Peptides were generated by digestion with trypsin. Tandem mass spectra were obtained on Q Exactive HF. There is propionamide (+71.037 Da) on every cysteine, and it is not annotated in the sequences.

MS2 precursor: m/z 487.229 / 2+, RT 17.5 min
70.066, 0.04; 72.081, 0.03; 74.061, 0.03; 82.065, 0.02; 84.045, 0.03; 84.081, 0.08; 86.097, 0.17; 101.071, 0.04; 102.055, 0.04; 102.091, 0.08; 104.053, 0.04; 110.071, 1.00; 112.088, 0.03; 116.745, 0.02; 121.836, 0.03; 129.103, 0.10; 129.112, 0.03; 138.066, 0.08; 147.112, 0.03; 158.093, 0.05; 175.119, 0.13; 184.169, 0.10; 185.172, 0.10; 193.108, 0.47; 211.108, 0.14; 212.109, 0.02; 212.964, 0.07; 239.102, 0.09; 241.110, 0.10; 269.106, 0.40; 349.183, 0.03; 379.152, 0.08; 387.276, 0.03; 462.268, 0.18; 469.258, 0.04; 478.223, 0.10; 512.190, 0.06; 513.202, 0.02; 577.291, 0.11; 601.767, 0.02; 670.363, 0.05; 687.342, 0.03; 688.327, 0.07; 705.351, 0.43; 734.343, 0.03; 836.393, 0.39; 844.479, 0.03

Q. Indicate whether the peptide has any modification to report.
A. No, nothing to report.

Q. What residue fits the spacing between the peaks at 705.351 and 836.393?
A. Here the gap is 131.042, a match for methionine (M) with its residue mass of 131.040.

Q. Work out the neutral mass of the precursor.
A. A neutral mass of 972.443 Da follows from (m/z − 1.00728) × 2.

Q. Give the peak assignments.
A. 84.045 [imm. Q-NH3]; 86.097 [imm. L/I]; 101.071 [imm. Q]; 104.053 [imm. M]; 110.071 [imm. H]; 112.088 [imm. R-NH3]; 129.112 [imm. R]; 158.093 [y1-NH3]; 175.119 [y1]; 241.110 [a2]; 269.106 [b2]; 349.183 [y3]; 379.152 [b3-H2O]; 462.268 [y4]; 478.223 [p-H2O++]; 512.190 [b4]; 577.291 [y5]; 687.342 [y6-H2O]; 688.327 [y6-NH3]; 705.351 [y6]; 836.393 [y7]

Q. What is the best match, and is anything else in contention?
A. HMQDLSSR
Estimated probability: 99%

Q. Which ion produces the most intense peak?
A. Identity of m/z 110.071: imm. H - the immonium ion of histidine.

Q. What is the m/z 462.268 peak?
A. m/z 462.268 corresponds to y4, i.e. the last 4 residues (LSSR), charge 1+.

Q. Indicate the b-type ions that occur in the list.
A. b2 and b4.